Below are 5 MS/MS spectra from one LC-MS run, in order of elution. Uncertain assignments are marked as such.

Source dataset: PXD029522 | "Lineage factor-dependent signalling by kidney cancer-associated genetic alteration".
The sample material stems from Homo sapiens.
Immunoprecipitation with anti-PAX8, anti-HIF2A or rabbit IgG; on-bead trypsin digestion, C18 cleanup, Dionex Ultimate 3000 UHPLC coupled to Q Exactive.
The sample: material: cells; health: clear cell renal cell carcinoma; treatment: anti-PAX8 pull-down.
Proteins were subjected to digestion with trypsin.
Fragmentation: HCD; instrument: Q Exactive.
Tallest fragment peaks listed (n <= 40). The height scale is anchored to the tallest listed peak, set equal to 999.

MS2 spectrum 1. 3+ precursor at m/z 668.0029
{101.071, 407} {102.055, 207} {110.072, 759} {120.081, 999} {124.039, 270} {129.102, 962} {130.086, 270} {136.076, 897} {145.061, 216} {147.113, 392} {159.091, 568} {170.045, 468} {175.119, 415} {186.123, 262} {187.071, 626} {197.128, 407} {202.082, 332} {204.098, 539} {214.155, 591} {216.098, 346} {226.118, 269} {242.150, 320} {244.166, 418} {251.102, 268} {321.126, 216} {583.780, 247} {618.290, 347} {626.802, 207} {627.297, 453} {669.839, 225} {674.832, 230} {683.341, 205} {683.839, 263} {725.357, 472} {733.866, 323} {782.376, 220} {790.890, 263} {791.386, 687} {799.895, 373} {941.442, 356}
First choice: QLWQQHHPQSITNLSNA
Conf.: 60%
Peak identities:
{101.071, 407} [a1] {102.055, 207} [n/a] {110.072, 759} [immonium H] {120.081, 999} [n/a] {124.039, 270} [n/a] {129.102, 962} [n/a] {130.086, 270} [n/a] {136.076, 897} [n/a] {145.061, 216} [n/a] {147.113, 392} [n/a] {159.091, 568} [immonium W] {170.045, 468} [n/a] {175.119, 415} [n/a] {186.123, 262} [n/a] {187.071, 626} [y2-NH3] {197.128, 407} [n/a] {202.082, 332} [int(SN)] {204.098, 539} [y2] {214.155, 591} [a2] {216.098, 346} [int(QS)] {226.118, 269} [int(PQ)] {242.150, 320} [b2] {244.166, 418} [n/a] {251.102, 268} [n/a] {321.126, 216} [n/a] {583.780, 247} [b9-NH3++] {618.290, 347} [n/a] {626.802, 207} [b10-H2O++] {627.297, 453} [b10-NH3++] {669.839, 225} [n/a] {674.832, 230} [n/a] {683.341, 205} [b11-H2O++] {683.839, 263} [b11-NH3++] {725.357, 472} [n/a] {733.866, 323} [b12-H2O++] {782.376, 220} [n/a] {790.890, 263} [b13-H2O++] {791.386, 687} [b13-NH3++] {799.895, 373} [b13++] {941.442, 356} [b7-NH3]

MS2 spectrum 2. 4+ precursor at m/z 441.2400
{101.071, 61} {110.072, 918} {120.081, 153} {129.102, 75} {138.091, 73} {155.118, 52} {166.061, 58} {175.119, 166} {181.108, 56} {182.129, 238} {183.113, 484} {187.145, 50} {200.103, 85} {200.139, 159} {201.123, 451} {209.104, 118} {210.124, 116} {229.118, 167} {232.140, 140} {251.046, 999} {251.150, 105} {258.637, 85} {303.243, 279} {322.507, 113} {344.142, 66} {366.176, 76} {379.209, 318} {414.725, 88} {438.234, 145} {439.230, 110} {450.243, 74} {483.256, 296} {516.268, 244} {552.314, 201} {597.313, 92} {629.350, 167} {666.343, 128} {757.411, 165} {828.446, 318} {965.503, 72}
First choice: QVLDIDLHAQIHFGR
Conf.: 99%
Modifications: none | Precursor error: -0.7 ppm | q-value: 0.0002 | From protein: Gephyrin (GPHN, Q9NQX3) | Location: 584-598
Peak identities:
{101.071, 61} [a1] {110.072, 918} [immonium H] {120.081, 153} [immonium F] {129.102, 75} [n/a] {138.091, 73} [n/a] {155.118, 52} [n/a] {166.061, 58} [n/a] {175.119, 166} [y1] {181.108, 56} [int(HA-CO)] {182.129, 238} [n/a] {183.113, 484} [n/a] {187.145, 50} [n/a] {200.103, 85} [int(AQ)] {200.139, 159} [a2] {201.123, 451} [int(LD-CO)] {209.104, 118} [int(HA)] {210.124, 116} [b2-H2O] {229.118, 167} [int(LD)] {232.140, 140} [y2] {251.046, 999} [n/a] {251.150, 105} [int(LH)] {258.637, 85} [y4++] {303.243, 279} [n/a] {322.507, 113} [y8+++] {344.142, 66} [int(DID)] {366.176, 76} [int(DLH)] {379.209, 318} [y3] {414.725, 88} [y7++] {438.234, 145} [b4-H2O] {439.230, 110} [n/a] {450.243, 74} [int(LHAQ)] {483.256, 296} [y8++] {516.268, 244} [y4] {552.314, 201} [n/a] {597.313, 92} [y10++] {629.350, 167} [y5] {666.343, 128} [b6-H2O] {757.411, 165} [y6] {828.446, 318} [y7] {965.503, 72} [y8]

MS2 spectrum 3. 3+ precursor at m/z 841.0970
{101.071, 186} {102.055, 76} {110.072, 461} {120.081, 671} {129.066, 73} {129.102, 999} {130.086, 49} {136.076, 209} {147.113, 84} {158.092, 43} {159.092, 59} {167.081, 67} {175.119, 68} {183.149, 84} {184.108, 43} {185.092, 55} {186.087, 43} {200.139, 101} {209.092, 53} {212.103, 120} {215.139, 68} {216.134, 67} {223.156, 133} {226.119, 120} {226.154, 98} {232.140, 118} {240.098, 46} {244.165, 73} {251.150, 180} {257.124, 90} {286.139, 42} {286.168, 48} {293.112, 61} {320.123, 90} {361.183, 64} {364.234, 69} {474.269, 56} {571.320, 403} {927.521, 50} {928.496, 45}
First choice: no peptide assigned

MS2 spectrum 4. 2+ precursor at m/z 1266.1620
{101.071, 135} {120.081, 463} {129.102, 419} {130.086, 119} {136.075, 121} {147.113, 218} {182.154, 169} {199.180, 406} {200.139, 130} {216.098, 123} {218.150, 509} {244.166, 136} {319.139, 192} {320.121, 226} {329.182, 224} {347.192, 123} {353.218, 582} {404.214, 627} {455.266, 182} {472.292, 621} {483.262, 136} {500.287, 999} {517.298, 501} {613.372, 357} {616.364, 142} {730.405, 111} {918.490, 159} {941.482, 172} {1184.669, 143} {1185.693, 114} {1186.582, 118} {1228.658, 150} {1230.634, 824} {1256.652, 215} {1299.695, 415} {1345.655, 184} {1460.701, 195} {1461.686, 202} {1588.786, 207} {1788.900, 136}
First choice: no reliable match

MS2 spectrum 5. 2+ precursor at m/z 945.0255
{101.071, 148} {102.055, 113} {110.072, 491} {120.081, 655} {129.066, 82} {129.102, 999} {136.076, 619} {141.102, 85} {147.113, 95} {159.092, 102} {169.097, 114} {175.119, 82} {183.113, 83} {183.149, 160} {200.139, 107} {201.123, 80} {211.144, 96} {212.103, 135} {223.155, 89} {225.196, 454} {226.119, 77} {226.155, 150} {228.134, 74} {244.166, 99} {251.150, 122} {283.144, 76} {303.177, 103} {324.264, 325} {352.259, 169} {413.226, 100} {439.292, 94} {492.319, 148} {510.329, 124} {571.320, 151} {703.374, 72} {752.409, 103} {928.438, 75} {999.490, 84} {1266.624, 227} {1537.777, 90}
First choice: no reliable match